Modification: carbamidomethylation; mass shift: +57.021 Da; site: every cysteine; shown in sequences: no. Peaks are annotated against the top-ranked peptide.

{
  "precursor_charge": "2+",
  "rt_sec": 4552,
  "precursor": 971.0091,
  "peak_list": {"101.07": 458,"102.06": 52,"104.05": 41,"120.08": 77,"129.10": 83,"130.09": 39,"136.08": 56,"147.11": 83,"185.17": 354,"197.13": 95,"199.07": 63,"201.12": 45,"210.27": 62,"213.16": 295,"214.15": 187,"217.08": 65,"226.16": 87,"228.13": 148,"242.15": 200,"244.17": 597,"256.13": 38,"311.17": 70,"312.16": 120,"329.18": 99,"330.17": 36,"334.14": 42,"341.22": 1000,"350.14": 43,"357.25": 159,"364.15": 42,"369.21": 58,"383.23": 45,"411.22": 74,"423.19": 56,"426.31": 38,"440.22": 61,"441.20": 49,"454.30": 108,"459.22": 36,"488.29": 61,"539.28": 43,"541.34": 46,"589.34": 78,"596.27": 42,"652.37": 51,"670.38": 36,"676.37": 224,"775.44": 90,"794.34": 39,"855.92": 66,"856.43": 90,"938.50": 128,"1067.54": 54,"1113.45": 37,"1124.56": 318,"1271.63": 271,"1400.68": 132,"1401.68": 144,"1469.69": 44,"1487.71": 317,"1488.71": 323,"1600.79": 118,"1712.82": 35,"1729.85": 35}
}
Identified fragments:
  101.07 Imm-Q
  102.06 Imm-E
  104.05 Imm-M
  120.08 Imm-F
  129.10 y1-18
  130.09 y1-17
  136.08 Imm-Y
  147.11 y1
  185.17 a2
  199.07 internal-SE-18
  201.12 internal-LS
  213.16 b2
  214.15 internal-QL-28
  217.08 internal-SE
  226.16 y2-18
  228.13 internal-VQ
  242.15 internal-QL
  244.17 y2
  311.17 internal-QLS-18
  312.16 internal-LSE-18
  329.18 internal-QLS
  330.17 internal-LSE
  334.14 internal-EFG
  341.22 b3
  350.14 internal-GEY
  357.25 y3
  364.15 internal-SEF
  426.31 a4
  454.30 b4
  488.29 y4
  541.34 b5
  589.34 y5
  652.37 b6-18
  670.38 b6
  676.37 y6
  775.44 y7
  855.92 y15-18^2
  856.43 y15-18^2 iso1
  938.50 y8
  1067.54 y9
  1124.56 y10
  1271.63 y11
  1400.68 y12
  1401.68 y12 iso1
  1469.69 y13-18
  1487.71 y13
  1488.71 y13 iso1
  1600.79 y14
Candidate: LVQLSEFGEYVSTMLPK
Certainty: 99%
Monoisotopic mass: 1939.9965 Da
Precursor error: +3.7 ppm
Bond coverage: 15 of 16
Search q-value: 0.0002
Order not shown by the fragments: L1-V2

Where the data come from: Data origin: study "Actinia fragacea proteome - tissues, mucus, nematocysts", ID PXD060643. The sample was taken from Actinia fragacea. SDT lysis with sonication (tissues homogenised), FASP with trypsin digestion, C18 desalting; nano-LC-MS/MS on PepMap C18 column, Q Exactive HF, positive mode, data-dependent top-15 acquisition. Recorded for this sample: extract: SDT buffer protein extract, trypsin digest. The digestion used trypsin. Spectra were recorded on Q Exactive HF using HCD fragmentation.